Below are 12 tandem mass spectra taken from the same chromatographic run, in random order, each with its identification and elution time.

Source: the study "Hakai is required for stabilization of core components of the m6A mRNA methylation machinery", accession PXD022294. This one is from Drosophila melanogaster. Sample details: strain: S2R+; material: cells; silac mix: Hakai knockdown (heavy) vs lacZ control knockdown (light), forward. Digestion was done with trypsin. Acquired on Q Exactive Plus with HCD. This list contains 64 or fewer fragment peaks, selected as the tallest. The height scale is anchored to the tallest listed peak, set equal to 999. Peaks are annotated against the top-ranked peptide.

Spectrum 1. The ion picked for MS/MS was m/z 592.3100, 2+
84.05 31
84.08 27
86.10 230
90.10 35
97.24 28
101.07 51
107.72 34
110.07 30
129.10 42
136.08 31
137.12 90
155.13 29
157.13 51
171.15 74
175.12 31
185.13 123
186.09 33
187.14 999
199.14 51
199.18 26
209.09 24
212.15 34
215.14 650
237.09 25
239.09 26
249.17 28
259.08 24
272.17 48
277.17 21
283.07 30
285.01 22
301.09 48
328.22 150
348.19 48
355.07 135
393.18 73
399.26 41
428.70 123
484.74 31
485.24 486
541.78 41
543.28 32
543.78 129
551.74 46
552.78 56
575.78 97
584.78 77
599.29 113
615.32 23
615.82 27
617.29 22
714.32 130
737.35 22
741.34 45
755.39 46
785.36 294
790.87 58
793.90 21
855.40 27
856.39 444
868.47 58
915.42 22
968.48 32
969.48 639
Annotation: 187.14: a2+; 215.14: b2+; 969.48: y8+; 856.39: y7+; 785.36: y6+; 86.10: imm L/I; 328.22: b3+; 714.32: y5+; 428.70: y7++; 185.13: y1+; 599.29: y4+; 393.18: y6++; 348.19: y2+; 399.26: b4+; 541.78: y9++; 136.08: imm Y; 110.07: imm H
Plausible peptides:
#1 TILAADNHYR(+10.01) (very high)
Eluted at 36.7 min

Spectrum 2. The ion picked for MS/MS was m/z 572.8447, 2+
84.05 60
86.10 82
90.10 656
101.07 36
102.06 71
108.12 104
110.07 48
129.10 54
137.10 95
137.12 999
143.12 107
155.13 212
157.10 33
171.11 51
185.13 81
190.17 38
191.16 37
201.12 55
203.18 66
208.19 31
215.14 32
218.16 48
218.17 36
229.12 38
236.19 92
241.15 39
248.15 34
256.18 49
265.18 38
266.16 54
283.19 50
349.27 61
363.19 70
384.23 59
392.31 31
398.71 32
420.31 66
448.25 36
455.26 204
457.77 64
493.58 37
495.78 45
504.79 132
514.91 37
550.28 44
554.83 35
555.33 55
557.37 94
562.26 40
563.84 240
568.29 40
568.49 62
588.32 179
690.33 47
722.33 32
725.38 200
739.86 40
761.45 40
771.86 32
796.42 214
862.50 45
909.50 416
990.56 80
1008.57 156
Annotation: 137.12: y1-H2O+; 909.50: y8+; 563.84: parent-H2O++; 796.42: y7+; 155.13: y1+; 455.26: y8++; 725.38: y6+; 588.32: y5+; 1008.57: y9+; 504.79: y9++; 557.37: b5+; 236.19: b2+; 86.10: imm L/I; 185.13: int LA; 990.56: b9+; 363.19: y6++; 420.31: b4+; 349.27: b3+; 84.05: imm Q-NH3; 384.23: y3+; 266.16: y2-NH3+; 283.19: y2+; 110.07: imm H; 862.50: b8+; 495.78: b9++; 761.45: b7+; 265.18: y2-H2O+; 218.17: b2-H2O+; 101.07: imm Q; 398.71: y7++; 392.31: a4+; 208.19: a2+
Plausible peptides:
#1 K(+8.01)VLAHGFTQK(+8.01) (very high)
Eluted at 17.5 min

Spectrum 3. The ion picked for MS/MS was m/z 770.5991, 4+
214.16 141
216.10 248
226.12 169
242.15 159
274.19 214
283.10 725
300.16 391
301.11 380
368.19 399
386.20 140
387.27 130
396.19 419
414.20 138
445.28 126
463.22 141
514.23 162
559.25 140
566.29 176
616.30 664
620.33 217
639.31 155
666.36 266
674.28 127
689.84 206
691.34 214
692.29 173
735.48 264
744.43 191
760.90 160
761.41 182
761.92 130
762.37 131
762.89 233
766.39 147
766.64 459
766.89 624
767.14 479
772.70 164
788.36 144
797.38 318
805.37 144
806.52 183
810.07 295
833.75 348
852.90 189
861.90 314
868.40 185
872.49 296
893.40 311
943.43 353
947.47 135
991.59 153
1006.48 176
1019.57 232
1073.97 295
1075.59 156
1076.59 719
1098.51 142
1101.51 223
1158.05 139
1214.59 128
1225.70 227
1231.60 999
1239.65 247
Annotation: 1231.60: y10+; 283.10: b3-H2O+; 616.30: y10++; 396.19: b4-H2O+; 301.11: b3+; 943.43: y15++; 797.38: y13++; 861.90: y14++; 893.40: y7+; 1073.97: y17++; 691.34: y5+; 689.84: y11++; 852.90: y14-H2O++; 1006.48: y8+; 692.29: b6+; 805.37: b7+; 386.20: a4+; 559.25: b5-H2O+; 414.20: b4+; 674.28: b6-H2O+
Plausible peptides:
#1 EGNLYDIQNM(+15.99)YENTFPQISDHHFDK(+8.01) (very high)
Eluted at 114.4 min

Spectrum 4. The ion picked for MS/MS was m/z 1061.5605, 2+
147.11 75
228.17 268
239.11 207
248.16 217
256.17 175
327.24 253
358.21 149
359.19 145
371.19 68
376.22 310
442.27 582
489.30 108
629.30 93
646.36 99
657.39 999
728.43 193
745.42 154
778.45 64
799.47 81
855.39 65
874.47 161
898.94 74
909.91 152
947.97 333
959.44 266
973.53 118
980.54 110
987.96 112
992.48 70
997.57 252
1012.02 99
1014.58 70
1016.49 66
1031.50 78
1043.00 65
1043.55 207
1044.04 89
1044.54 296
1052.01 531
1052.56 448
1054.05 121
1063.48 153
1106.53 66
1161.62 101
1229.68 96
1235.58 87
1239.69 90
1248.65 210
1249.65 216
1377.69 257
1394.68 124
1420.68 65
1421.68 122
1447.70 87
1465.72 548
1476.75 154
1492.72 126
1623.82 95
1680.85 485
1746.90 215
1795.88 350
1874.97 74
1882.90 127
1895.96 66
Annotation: 657.39: y6+; 442.27: b4+; 1465.72: b15+; 1680.85: y17+; 1052.56: parent-H2O++; 1795.88: y18+; 947.97: y19++; 376.22: y3+; 1044.54: b10-H2O+; 228.17: b2+; 1377.69: y14+; 327.24: b3+; 248.16: y2+; 1249.65: y13+ M+1; 1746.90: b18+; 1248.65: y13+; 728.43: y7+; 874.47: b8+; 1476.75: y15+; 745.42: b7+; 358.21: y3-H2O+; 359.19: y3-NH3+; 1394.68: b14+; 973.53: y10+; 489.30: y4+; 1161.62: y12+; 1012.02: y20++; 646.36: b6+; 1623.82: y16+; 1447.70: b15-H2O+; 799.47: y8+; 147.11: y1+; 1874.97: b19+
Plausible peptides:
#1 VKVN(+0.98)GFVESTSSSAAPAIQTK (very high)
Eluted at 74.6 min

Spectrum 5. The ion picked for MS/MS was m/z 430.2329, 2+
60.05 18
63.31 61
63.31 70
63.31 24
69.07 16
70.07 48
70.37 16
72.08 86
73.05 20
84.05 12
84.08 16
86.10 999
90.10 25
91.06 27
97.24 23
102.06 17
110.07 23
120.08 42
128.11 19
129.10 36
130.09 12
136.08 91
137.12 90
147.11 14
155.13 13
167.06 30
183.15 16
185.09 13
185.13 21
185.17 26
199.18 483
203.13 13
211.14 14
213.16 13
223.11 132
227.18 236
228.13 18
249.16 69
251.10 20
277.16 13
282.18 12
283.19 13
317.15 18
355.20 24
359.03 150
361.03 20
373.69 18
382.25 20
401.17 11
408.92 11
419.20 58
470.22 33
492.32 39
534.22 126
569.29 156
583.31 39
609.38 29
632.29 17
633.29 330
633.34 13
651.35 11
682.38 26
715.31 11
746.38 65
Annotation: 86.10: imm L/I; 199.18: a2+; 633.29: y5+; 227.18: b2+; 569.29: y5-CH4SO+; 534.22: y4+; 72.08: imm V; 746.38: y6+; 419.20: y3+; 470.22: y4-CH4SO+; 682.38: y6-CH4SO+; 185.17: int LV-CO; 355.20: y3-CH4SO+; 185.13: y1+; 373.69: y6++; 317.15: y5++; 60.05: imm S; 213.16: int LV
Plausible peptides:
#1 ILVDM(+15.99)SR(+10.01) (very high)
Eluted at 33.6 min

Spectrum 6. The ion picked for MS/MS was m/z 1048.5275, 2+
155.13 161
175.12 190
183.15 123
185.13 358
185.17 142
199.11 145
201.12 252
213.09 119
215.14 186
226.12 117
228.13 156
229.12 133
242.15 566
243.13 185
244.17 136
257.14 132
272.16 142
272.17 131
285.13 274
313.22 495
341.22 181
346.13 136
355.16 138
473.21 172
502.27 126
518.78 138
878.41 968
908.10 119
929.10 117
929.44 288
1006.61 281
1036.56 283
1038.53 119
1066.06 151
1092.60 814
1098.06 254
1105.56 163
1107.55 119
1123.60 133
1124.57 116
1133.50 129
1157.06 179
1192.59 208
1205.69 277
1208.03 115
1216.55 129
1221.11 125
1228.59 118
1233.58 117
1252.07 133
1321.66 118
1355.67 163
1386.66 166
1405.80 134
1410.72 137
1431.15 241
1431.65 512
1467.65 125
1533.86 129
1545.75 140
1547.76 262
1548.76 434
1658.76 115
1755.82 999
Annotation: 1755.82: y15+; 878.41: y15++; 242.15: b3+; 313.22: a4+; 185.13: b2+; 1192.59: y10+; 341.22: b4+; 1355.67: y11+; 1105.56: y9+; 272.16: y2+; 502.27: y4+; 1658.76: y14+
Plausible peptides:
#1 ALGVPTSDYSFEDVIVMSR(+10.01) (high)
Eluted at 146.8 min

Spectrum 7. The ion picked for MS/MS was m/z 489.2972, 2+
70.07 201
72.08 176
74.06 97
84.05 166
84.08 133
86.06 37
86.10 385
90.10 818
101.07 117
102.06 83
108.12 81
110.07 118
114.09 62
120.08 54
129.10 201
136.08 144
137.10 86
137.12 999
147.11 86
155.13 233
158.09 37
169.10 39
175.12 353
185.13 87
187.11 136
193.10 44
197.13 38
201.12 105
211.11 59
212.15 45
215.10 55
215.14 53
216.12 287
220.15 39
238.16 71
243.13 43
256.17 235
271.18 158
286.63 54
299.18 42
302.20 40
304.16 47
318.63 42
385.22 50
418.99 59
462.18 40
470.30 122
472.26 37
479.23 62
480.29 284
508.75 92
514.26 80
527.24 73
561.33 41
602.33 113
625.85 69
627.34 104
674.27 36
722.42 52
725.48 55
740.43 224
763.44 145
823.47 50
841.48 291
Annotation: 137.12: y1-H2O+; 86.10: imm L/I; 841.48: y7+; 480.29: parent-H2O++; 256.17: y2+; 155.13: y1+; 740.43: y6+; 84.05: imm E-H2O; 627.34: y5+; 74.06: imm T; 102.06: imm E; 514.26: y4+; 238.16: b2+; 722.42: b6+; 385.22: y3+; 823.47: b7+; 220.15: b2-H2O+
Plausible peptides:
#1 K(+8.01)TLIEETK(+8.01) (very high)
Eluted at 21.0 min

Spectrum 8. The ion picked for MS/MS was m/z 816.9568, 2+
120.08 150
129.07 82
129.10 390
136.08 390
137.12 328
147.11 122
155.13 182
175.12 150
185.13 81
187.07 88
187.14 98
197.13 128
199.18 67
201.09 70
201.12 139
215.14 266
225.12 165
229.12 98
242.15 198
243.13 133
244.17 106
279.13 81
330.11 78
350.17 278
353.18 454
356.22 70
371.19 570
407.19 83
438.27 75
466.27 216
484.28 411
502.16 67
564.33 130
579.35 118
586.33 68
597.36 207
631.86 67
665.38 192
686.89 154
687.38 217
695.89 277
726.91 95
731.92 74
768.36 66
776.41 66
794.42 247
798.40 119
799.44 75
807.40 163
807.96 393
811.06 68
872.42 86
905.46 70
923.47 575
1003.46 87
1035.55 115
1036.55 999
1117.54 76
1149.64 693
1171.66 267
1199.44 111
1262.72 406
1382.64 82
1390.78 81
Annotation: 1036.55: y9+; 1149.64: y10+; 923.47: y8+; 371.19: b3+; 353.18: b3-H2O+; 484.28: b4+; 1262.72: y11+; 807.96: parent-H2O++; 137.12: y1-H2O+; 695.89: y12++; 215.14: a2+; 794.42: y7+; 687.38: y12-NH3++; 466.27: b4-H2O+; 597.36: b5+; 242.15: int LQ; 665.38: y6+; 155.13: y1+; 225.12: b2-H2O+; 686.89: y12-H2O++; 243.13: b2+; 564.33: y5+; 579.35: b5-H2O+; 1390.78: y12+; 905.46: y8-H2O+; 356.22: int LLE; 631.86: y11++; 776.41: y7-H2O+
Plausible peptides:
#1 ELQLLLEETGSK(+8.01)EK(+8.01) (very high)
Eluted at 84.4 min

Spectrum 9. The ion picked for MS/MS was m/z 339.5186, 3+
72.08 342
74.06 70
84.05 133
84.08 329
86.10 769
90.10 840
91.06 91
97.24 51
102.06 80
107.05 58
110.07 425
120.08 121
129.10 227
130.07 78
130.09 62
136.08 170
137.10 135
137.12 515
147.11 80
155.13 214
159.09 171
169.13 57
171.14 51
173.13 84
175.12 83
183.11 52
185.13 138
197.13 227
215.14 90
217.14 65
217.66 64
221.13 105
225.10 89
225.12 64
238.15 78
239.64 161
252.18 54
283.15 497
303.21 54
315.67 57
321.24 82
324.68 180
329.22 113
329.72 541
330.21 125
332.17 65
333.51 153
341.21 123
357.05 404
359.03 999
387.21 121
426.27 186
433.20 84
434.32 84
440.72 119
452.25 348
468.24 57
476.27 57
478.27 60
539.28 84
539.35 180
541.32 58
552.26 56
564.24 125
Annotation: 137.12: y1-H2O+; 283.15: y4++; 110.07: imm H; 452.25: b4+; 72.08: imm V; 155.13: y1+; 159.09: imm W; 239.64: y3++; 333.51: parent-H2O+++; 341.21: y2+; 221.13: b2-NH3+; 539.28: b5+; 238.15: b2+; 478.27: y3+; 468.24: int R(+10.01)VDS
Plausible peptides:
#1 AR(+10.01)VDSHWK(+8.01) (very high)
Eluted at 14.1 min

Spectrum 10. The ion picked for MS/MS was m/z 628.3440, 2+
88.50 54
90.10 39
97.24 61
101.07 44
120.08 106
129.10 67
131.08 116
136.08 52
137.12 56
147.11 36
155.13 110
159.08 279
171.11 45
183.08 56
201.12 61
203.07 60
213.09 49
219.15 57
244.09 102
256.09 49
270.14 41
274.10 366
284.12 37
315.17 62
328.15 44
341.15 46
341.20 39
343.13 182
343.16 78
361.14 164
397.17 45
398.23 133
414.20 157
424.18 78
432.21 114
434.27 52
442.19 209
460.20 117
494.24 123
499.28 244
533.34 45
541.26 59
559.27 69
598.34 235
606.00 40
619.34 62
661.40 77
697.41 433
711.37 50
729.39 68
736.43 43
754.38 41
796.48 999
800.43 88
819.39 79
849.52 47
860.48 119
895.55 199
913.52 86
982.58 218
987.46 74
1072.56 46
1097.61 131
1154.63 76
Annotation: 796.48: y7+; 697.41: y6+; 274.10: b3+; 159.08: b2+; 499.28: y4+; 598.34: y5+; 982.58: y9+; 442.19: b5-H2O+; 895.55: y8+; 343.13: b4-H2O+; 361.14: b4+; 398.23: y3+; 1097.61: y10+; 460.20: b5+; 131.08: a2+; 432.21: a5+; 155.13: y1+; 1154.63: y11+; 559.27: b6+; 619.34: parent-H2O++; 201.12: int VT; 203.07: int DS; 541.26: b6-H2O+; 137.12: y1-H2O+; 256.09: b3-H2O+; 341.20: y2+
Plausible peptides:
#1 TGDSVVVVTGWK(+8.01) (very high)
Eluted at 85.2 min

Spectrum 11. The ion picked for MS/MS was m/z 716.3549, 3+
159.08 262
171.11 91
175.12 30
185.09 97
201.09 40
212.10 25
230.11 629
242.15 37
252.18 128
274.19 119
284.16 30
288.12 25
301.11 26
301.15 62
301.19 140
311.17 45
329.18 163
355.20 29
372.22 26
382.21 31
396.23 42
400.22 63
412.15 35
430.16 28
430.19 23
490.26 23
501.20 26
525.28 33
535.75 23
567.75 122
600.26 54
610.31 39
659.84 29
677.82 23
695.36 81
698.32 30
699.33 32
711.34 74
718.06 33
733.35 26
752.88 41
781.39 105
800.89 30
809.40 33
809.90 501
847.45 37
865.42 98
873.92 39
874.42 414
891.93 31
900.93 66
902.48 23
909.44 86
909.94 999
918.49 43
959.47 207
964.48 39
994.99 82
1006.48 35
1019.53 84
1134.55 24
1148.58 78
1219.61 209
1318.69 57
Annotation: 909.94: y19++; 230.11: b3+; 809.90: y17++; 874.42: y18++; 159.08: b2+; 1219.61: y12+; 959.47: y20++; 329.18: b4+; 301.19: a4+; 252.18: y2+; 781.39: y16++; 865.42: y18-H2O++; 185.09: int SP; 171.11: int AV; 1019.53: y10+; 994.99: y21++; 695.36: y14++; 1148.58: y11+; 711.34: y7+; 900.93: y19-H2O++; 400.22: b5+; 1318.69: y13+; 311.17: b4-H2O+; 918.49: y9+; 396.23: y4+; 752.88: y15++; 201.09: int AE; 610.31: y12++; 242.15: int AAV; 847.45: y8+; 525.28: y5+; 382.21: b5-H2O+; 800.89: y17-H2O++; 659.84: y13++; 301.11: int GGDA; 372.22: a5+; 212.10: b3-H2O+
Plausible peptides:
#1 SAAVAEGGDAVAETAK(+8.01)GEEGSPK(+8.01) (very high)
Eluted at 51.1 min

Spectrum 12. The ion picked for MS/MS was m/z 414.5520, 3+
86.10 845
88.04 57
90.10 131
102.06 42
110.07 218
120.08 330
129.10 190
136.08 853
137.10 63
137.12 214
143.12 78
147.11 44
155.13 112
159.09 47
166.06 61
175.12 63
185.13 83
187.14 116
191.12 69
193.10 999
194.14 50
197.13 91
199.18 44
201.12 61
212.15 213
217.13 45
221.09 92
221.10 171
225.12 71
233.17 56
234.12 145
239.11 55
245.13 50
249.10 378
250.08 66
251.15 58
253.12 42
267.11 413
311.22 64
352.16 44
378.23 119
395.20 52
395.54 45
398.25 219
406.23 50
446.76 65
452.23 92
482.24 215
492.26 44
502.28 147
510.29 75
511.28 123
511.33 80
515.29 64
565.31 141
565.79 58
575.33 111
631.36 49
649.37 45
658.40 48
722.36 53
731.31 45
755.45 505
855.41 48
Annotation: 193.10: a2+; 136.08: imm Y; 86.10: imm L/I; 755.45: y7+; 267.11: int EH; 249.10: int EH-H2O; 120.08: imm F; 398.25: y4+; 110.07: imm H; 137.12: y1-H2O+; 212.15: y2+; 502.28: y9-H2O++; 511.28: y9++; 378.23: y7++; 155.13: y1+; 221.09: b2+; 511.33: y5+; 446.76: y8++; 311.22: y3+; 201.12: int IS; 239.11: int EH-CO; 194.14: y2-H2O+; 245.13: int PF; 658.40: y6+; 395.54: y10+++; 731.31: b6+; 217.13: int PF-CO; 102.06: imm E
Plausible peptides:
#1 GYEHPFISVGK(+8.01) (very high)
Eluted at 60.4 min